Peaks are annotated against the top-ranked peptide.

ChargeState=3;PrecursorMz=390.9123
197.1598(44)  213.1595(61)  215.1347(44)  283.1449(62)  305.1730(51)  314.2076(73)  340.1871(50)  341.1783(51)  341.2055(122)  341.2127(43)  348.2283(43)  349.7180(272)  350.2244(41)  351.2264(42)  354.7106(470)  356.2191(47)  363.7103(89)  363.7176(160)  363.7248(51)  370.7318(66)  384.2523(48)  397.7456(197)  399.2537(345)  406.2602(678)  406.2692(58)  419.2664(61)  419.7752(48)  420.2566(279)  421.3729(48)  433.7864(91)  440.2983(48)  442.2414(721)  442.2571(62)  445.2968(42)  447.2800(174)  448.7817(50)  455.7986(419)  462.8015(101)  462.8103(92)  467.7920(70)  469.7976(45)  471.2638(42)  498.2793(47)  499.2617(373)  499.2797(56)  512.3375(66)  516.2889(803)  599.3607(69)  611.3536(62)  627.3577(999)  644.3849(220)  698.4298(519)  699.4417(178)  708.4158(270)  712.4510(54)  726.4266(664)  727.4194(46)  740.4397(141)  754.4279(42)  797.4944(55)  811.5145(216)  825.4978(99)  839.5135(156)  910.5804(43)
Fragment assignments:
m/z 627.3577: b6
m/z 442.2414: b4
m/z 726.4266: b7
m/z 698.4298: a7
m/z 354.7106: b7-H2O++
m/z 499.2617: b5
m/z 420.2566: b8++
m/z 708.4158: b7-H2O
m/z 811.5145: a8
m/z 363.7176: b7++
m/z 839.5135: b8
m/z 314.2076: y3-H2O
m/z 599.3607: a6
m/z 213.1595: internal VI
m/z 712.4510: y7-NH3
m/z 305.1730: b6-H2O++
m/z 469.7976: b9++
m/z 445.2968: y4
Top hit: GRLDGKVIVLT
P(correct): 99%
Close rivals: nothing close
Modified residues: none | Chemical formula: C52H95N15O15 | Calculated monoisotopic mass: 1169.7132 Da | Mass error: +1.6 ppm | Explained intensity: 48% | Backbone bonds with an ion: 6 of 10 | From protein: Dehydrogenase/reductase SDR family member 6 (Bdh2, Q8JZV9) | Protein's organism: Mus musculus

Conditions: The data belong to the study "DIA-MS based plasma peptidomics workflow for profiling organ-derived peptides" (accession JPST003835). Source species: Mus musculus. Conditions of this sample: material: kidney; extract: endogenous peptide extract. Protease: none. Instrument used: timsTOF HT.